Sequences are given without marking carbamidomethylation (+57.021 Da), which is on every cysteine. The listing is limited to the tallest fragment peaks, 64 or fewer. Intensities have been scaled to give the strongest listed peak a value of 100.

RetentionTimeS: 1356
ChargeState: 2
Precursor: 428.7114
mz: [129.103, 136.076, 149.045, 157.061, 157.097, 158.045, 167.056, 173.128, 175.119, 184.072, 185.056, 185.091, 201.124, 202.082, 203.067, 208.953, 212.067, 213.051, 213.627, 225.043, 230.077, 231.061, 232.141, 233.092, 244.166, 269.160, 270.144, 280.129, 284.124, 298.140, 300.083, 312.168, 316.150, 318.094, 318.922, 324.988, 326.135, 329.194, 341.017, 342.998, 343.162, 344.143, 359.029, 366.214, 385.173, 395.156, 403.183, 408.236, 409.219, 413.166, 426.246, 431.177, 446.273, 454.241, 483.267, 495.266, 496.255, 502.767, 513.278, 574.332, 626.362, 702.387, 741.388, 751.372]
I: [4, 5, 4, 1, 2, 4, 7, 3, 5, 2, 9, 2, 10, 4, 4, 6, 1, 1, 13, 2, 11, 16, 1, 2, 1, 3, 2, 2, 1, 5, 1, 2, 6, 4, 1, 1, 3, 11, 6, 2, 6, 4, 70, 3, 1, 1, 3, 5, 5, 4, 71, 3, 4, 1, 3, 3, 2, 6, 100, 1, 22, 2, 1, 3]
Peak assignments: y1+ +R at 175.119, y2+ +G at 232.141, y3+ +P at 329.194, y4+ +P at 426.246, y4++ at 213.627, y5+ +S at 513.278, y6+ +I at 626.362, y7+ +D at 741.388, b2+ +N(+0.98)D at 231.061, b3+ +I at 344.143, b4+ +S at 431.177, y3-NH3+ at 312.168, y4-H2O+ at 408.236, y4-NH3+ at 409.219, y5-H2O+ at 495.266, y5-NH3+ at 496.255, b2-H2O+ at 213.051, b3-H2O+ at 326.135, b4-H2O+ at 413.166, a2+ at 203.067, a3+ at 316.150, a4+ at 403.183, int SP-CO at 157.097, int IS-CO at 173.128, int SP at 185.091, int IS at 201.124
Possible identities:
1. N(+0.98)DISPPGR, high, 99%
Modifications: deamidation on N1; Calculated mass: 855.4086 Da; From protein: DNA excision repair protein ERCC-6-like (ERCC6L, Q2NKX8); Position in protein: 1066-1073; Taxon: Homo sapiens

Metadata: The sample originates from Homo sapiens. enzyme=trypsin. These are HCD spectra.